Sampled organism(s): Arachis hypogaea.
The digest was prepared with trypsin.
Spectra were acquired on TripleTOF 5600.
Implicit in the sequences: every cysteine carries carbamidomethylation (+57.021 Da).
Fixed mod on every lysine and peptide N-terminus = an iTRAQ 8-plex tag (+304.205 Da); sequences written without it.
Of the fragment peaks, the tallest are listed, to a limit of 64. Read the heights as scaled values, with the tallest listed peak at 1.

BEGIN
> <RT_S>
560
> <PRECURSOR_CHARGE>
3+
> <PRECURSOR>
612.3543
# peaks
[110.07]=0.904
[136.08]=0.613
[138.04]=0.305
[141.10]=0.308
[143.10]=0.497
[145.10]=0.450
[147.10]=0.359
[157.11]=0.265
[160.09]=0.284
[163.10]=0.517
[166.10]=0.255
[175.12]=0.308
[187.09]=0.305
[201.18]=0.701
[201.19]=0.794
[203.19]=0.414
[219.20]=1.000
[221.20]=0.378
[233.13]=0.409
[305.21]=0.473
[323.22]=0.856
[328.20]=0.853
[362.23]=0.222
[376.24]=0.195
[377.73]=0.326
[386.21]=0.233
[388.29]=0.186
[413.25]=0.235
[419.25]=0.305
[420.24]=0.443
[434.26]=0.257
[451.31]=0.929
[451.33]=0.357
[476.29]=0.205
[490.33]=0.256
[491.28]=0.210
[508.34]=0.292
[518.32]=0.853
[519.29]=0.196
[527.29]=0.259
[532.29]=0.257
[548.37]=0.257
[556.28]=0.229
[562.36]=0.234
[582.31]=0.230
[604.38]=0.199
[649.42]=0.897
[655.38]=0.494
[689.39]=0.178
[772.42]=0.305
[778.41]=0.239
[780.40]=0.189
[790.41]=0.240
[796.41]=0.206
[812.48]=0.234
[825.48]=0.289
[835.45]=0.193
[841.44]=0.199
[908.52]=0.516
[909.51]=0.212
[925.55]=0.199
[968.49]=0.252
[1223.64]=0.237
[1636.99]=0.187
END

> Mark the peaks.
* 451.31 = y1 +K
* 649.42 = y3 +PT
* 812.48 = y4 +Y
* 362.23 = b1 +G
* 419.25 = b2 +G
* 518.32 = b3 +V
* 655.38 = b4 +H
* 328.20 = b4^2+
* 377.73 = b5^2+ +V
* 825.48 = b6 +A
* 413.25 = b6^2+
* 908.52 = b7-H2O
* 490.33 = a3
* 110.07 = immonium H
* 136.08 = immonium Y
* 305.21 = intact tag

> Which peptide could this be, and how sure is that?
GGVHVATPYPTK (confident, 99%)

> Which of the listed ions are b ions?
b1, b2, b3, b4, b5 and b6.

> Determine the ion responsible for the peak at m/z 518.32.
That's b3 at m/z 518.32, in other words the first 3 residues (GGV), charge 1+.

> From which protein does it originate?
C2H2-type domain-containing protein (Ahy_A06g027933, A0A445CQ48), residues 233 to 244 (other genes whose proteins hold it: 1).

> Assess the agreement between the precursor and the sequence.
Error -8.3 ppm vs. calculated m/z 612.3594.